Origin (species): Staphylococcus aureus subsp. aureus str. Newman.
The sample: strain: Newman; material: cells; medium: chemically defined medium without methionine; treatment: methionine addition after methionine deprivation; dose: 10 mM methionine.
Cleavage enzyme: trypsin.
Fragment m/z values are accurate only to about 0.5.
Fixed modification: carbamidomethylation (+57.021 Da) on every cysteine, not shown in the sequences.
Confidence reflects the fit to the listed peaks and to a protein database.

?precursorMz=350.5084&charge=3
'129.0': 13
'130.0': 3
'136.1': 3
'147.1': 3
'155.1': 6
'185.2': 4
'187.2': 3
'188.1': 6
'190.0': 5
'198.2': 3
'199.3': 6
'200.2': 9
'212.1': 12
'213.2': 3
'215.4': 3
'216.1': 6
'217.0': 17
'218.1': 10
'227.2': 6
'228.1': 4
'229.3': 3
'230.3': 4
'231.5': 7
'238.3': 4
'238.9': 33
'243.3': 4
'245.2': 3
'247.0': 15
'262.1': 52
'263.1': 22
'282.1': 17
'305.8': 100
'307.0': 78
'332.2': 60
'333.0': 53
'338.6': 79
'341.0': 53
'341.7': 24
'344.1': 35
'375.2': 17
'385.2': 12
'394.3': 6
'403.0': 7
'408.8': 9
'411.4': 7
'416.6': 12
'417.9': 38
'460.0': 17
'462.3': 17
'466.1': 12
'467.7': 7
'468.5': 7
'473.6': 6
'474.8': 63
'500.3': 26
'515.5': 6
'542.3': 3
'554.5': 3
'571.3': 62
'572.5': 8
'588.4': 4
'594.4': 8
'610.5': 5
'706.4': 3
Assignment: TNKDESVEK
Confidence: 98%
Alternatives: nothing close
PTMs: none
Chemical formula: C42H72N12O19
Theoretical neutral mass: 1048.5037 Da
Error: -0.3 ppm
Cleavages seen: 7 of 8
Protein: Protein GrpE (grpE, A6QHC4)
Species: Staphylococcus aureus
Observed mass: 1048.503 Da
Residues whose order the peaks leave open: V7-E8
Assignments:
| m/z | ion |
|---|---|
| 338.6 | b6^2+ |
| 474.8 | y8^2+ |
| 417.9 | y7^2+ |
| 344.1 | b3 |
| 375.2 | y3 |
| 462.3 | y4 |
| 129.0 | y1-H2O |
| 408.8 | y7-H2O^2+ |
| 216.1 | b2 |
| 230.3 | b4^2+ |
| 147.1 | y1 |
| 706.4 | y6 |